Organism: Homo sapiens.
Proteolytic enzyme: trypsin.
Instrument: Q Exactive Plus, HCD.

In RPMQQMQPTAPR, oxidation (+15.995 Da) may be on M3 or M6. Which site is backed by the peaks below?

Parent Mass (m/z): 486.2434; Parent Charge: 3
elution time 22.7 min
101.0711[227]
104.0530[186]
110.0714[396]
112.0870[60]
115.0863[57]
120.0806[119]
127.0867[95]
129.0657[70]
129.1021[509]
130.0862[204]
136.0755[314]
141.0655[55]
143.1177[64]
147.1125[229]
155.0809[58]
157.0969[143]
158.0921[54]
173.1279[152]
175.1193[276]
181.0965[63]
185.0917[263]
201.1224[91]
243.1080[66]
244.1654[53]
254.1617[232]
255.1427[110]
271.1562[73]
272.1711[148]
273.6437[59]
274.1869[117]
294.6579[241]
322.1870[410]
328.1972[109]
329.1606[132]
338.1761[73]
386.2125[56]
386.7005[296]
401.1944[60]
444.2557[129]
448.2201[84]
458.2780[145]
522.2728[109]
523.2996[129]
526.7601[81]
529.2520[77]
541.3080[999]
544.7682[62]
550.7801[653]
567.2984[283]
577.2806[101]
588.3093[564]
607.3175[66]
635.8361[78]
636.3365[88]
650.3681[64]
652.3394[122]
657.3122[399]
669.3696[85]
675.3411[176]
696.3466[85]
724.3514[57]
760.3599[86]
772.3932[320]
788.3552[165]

M3 is the modified position, so the peptide reads RPM[Oxidation]QQMQPTAPR. The assignment to M3 agrees with b5^2 at 329.1606, b4 at 529.2520 and b5 at 657.3122, while the assignment to M6 does not.

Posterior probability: 99%
Fragment matches: 541.3080 (y5), 657.3122 (b5), 175.1193 (y1), 254.1617 (b2), 101.0711 (Imm-Q), 104.0530 (Imm-M), 788.3552 (b6), 272.1711 (y2), 329.1606 (b5^2), 523.2996 (y5-18), 444.2557 (y4), 652.3394 (y6-17), 255.1427 (y2-17), 760.3599 (a6), 669.3696 (y6), 529.2520 (b4), 271.1562 (y5^2), 112.0870 (Imm-R-17), 401.1944 (b3), 724.3514 (b6-64), 158.0921 (y1-17)